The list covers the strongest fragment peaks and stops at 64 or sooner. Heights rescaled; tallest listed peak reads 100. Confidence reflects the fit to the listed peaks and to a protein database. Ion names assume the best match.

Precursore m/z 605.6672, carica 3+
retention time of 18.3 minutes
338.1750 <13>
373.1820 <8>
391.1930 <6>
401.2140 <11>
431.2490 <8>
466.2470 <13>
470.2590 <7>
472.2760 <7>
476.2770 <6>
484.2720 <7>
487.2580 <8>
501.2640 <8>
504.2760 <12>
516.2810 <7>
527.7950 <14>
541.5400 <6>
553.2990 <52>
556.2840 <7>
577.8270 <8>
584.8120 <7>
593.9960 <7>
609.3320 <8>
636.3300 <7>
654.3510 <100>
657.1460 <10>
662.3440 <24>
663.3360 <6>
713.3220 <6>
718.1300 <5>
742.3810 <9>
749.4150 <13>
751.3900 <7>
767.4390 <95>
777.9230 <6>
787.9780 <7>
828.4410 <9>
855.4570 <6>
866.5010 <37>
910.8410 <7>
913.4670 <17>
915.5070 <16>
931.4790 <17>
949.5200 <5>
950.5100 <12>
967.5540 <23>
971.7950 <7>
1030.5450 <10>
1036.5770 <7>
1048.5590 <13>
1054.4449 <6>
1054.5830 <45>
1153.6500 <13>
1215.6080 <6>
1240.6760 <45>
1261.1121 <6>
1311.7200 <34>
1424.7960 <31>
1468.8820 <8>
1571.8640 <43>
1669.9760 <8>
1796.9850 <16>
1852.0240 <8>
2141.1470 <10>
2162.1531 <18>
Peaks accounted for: y2 338.1750, y4 553.2990, y5 654.3510, y6 767.4390, y7 866.5010, y8 967.5540, y8 2+ 484.2720, y9 1054.5830, y9 2+ 527.7950, y10 1153.6500, y11 1240.6760, y12 1311.7200, y13 1424.7960, y14 1571.8640, b3 391.1930, b4 504.2760, b6 662.3440, b10 1048.5590, y5-H2O 636.3300, y6-H2O 749.4150, y8-NH3 950.5100, y9-H2O 1036.5770, y14-NH3 2+ 777.9230, b3-H2O 373.1820, b4-NH3 487.2580, b9-H2O 931.4790, b9-H2O 2+ 466.2470, b10-H2O 1030.5450, a4 476.2770, b6 isotope 663.3360
Sequence: DKFLASVSTVLTSKYR
Certainty: 99%
Formula: C82H135N21O25
Mass error: -7.7 ppm
Explained intensity: 72%
Bonds covered: 12 of 15
Precursor neutral mass: 1813.980 Da
Residues the ladder does not order: D1-K2, S13-K14, Y15-R16

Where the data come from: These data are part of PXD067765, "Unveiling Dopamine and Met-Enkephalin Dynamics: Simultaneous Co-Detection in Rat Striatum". The material is from Rattus norvegicus. Conditions of this sample: material: striatal slice releasate; extract: C18 microbead capture. Note that the peptides were measured with no protease digestion. Instrument = timsTOF Pro 2.